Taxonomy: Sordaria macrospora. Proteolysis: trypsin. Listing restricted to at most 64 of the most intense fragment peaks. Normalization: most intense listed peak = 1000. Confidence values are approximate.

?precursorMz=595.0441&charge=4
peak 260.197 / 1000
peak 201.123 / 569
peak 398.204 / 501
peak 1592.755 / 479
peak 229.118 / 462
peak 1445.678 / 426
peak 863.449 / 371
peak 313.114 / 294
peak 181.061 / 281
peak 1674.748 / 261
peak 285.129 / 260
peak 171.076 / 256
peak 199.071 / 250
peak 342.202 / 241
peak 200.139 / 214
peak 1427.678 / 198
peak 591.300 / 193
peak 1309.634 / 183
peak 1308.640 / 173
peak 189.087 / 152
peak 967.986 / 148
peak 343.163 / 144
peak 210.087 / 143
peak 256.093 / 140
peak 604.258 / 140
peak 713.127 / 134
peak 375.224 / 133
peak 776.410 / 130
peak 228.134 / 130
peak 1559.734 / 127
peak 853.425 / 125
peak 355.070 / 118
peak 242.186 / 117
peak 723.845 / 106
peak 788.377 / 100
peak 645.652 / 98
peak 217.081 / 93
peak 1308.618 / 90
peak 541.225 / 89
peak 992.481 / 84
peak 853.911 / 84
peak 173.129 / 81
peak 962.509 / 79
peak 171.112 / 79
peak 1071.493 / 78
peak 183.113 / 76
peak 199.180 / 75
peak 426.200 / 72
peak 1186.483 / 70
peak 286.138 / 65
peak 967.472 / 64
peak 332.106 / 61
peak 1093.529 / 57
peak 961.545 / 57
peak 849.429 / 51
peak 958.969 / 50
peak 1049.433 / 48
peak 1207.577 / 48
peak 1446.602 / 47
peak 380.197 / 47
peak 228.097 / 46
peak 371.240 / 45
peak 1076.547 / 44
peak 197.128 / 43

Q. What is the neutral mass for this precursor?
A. 2376.147 Da, i.e. (m/z − 1.00728) × 4.

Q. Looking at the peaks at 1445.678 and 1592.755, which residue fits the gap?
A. The distance between the peaks is 147.077, which fits the residue mass of phenylalanine (F), 147.068.

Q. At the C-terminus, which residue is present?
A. Residue: lysine (K).

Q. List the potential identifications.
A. ESGGIDLLFHTNTESGKTDDLK
Posterior probability: 99%

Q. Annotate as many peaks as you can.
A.
| m/z | ion |
|---|---|
| 260.197 | y2 |
| 201.123 | ID-CO internal |
| 1592.755 | y14 |
| 229.118 | ID internal |
| 1445.678 | y13 |
| 863.449 | y8 |
| 313.114 | b4-H2O |
| 199.071 | b2-H2O |
| 342.202 | IDL internal |
| 1427.678 | y13-H2O |
| 591.300 | y5 |
| 189.087 | a2 |
| 343.163 | GGID internal |
| 256.093 | b3-H2O |
| 375.224 | y3 |
| 776.410 | y7 |
| 228.134 | GGI internal |
| 853.425 | y15²⁺ |
| 242.186 | y2-H2O |
| 788.377 | y14-NH3²⁺ |
| 217.081 | b2 |
| 1308.618 | y12 |
| 541.225 | b6-H2O |
| 992.481 | y9 |
| 171.112 | GI internal |
| 426.200 | b5-H2O |
| 286.138 | GID internal |
| 967.472 | y17²⁺ |
| 332.106 | TDD internal |
| 1093.529 | y10 |
| 958.969 | y17-NH3²⁺ |
| 1207.577 | y11 |
| 380.197 | y7-NH3²⁺ |